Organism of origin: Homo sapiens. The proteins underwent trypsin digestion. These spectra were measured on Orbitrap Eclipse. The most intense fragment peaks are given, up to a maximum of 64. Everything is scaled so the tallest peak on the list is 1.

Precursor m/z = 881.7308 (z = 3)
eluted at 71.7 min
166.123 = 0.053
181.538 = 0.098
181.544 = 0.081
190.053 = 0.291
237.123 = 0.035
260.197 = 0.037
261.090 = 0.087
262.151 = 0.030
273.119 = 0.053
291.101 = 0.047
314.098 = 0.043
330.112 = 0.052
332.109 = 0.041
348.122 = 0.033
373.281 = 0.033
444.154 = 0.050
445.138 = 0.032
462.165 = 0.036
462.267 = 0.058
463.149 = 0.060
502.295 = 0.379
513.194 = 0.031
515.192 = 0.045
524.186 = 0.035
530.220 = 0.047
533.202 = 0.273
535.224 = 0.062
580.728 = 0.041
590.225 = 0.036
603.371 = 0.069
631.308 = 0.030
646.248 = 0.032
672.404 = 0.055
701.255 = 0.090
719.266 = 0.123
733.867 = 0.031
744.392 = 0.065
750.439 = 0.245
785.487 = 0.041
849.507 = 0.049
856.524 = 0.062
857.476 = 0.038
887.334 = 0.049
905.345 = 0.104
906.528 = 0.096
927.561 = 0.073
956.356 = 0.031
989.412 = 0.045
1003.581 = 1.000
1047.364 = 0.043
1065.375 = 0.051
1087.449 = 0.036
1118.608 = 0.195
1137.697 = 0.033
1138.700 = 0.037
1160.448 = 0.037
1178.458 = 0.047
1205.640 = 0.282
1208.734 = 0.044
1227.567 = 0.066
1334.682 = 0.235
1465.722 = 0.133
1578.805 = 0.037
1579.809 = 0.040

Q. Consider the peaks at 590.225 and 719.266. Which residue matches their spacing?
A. For a gap of 129.041, the match is glutamate (E), with residue mass 129.043.

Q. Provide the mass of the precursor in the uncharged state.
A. Taking the proton mass 1.00728 off the m/z and then multiplying by 3 gives 2642.171 Da.

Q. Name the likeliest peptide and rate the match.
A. [+42.0106]-M[+15.9949]TGNAGEWC[+57.0215]LMESDPGVFTELIK
Est. probability: 0.99

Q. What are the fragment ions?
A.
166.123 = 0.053 [?]
181.538 = 0.098 [?]
181.544 = 0.081 [?]
190.053 = 0.291 [b1]
237.123 = 0.035 [?]
260.197 = 0.037 [y2]
261.090 = 0.087 [int ME]
262.151 = 0.030 [?]
273.119 = 0.053 [int TGN]
291.101 = 0.047 [b2]
314.098 = 0.043 [int ESD-18]
330.112 = 0.052 [b3-18]
332.109 = 0.041 [int ESD]
348.122 = 0.033 [b3]
373.281 = 0.033 [y3]
444.154 = 0.050 [b4-18]
445.138 = 0.032 [b4-17]
462.165 = 0.036 [b4]
462.267 = 0.058 [?]
463.149 = 0.060 [int MESD]
502.295 = 0.379 [y9(2+)]
513.194 = 0.031 [?]
515.192 = 0.045 [b5-18]
524.186 = 0.035 [?]
530.220 = 0.047 [?]
533.202 = 0.273 [b5]
535.224 = 0.062 [?]
580.728 = 0.041 [?]
590.225 = 0.036 [b6]
603.371 = 0.069 [y5]
631.308 = 0.030 [int PGVFTE]
646.248 = 0.032 [?]
672.404 = 0.055 [?]
701.255 = 0.090 [b7-18]
719.266 = 0.123 [b7]
733.867 = 0.031 [?]
744.392 = 0.065 [?]
750.439 = 0.245 [y6]
785.487 = 0.041 [?]
849.507 = 0.049 [y7]
856.524 = 0.062 [?]
857.476 = 0.038 [?]
887.334 = 0.049 [b8-18]
905.345 = 0.104 [b8]
906.528 = 0.096 [y8]
927.561 = 0.073 [?]
956.356 = 0.031 [?]
989.412 = 0.045 [?]
1003.581 = 1.000 [y9]
1047.364 = 0.043 [b9-18]
1065.375 = 0.051 [b9]
1087.449 = 0.036 [?]
1118.608 = 0.195 [y10]
1137.697 = 0.033 [?]
1138.700 = 0.037 [?]
1160.448 = 0.037 [b10-18]
1178.458 = 0.047 [b10]
1205.640 = 0.282 [y11]
1208.734 = 0.044 [?]
1227.567 = 0.066 [y22(2+)]
1334.682 = 0.235 [y12]
1465.722 = 0.133 [y13]
1578.805 = 0.037 [y14]
1579.809 = 0.040 [y14+i]